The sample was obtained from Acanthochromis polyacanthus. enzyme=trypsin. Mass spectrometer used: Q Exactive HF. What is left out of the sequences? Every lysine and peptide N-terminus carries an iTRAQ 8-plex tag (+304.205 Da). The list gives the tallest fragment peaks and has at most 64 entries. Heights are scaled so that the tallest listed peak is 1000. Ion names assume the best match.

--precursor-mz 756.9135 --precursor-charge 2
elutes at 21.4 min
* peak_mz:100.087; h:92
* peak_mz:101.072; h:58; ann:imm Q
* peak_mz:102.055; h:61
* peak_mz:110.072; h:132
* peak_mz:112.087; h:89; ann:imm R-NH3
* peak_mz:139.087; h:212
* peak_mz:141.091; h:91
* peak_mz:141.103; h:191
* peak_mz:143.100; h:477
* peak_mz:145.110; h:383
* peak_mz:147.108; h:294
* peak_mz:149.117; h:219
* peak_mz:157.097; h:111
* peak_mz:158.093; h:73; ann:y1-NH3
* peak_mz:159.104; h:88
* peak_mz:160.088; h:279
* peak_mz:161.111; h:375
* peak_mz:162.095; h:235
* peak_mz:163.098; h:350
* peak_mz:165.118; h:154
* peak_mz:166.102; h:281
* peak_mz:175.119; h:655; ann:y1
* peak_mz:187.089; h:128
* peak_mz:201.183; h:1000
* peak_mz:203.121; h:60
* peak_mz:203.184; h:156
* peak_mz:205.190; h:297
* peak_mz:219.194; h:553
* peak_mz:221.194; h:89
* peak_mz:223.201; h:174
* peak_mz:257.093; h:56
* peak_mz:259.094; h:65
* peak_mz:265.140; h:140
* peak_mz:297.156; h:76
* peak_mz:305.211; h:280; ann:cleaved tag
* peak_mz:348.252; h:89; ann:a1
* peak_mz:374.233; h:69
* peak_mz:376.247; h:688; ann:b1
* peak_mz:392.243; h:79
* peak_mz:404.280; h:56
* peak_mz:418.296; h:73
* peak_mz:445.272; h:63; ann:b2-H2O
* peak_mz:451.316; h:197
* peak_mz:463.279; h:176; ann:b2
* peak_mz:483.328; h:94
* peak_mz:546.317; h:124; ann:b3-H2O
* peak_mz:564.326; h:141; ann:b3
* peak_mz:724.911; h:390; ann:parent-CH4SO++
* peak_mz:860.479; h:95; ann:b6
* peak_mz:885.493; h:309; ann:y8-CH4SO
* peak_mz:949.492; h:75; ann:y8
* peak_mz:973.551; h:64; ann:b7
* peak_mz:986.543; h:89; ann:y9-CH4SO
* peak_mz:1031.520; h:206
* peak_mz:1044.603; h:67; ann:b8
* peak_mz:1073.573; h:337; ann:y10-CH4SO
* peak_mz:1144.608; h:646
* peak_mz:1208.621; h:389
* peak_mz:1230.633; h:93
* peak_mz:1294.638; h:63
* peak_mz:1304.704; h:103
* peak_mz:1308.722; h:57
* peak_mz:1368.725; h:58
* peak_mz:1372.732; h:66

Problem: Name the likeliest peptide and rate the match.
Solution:
* ASTPAQLAFM[Oxidation]R | 0.99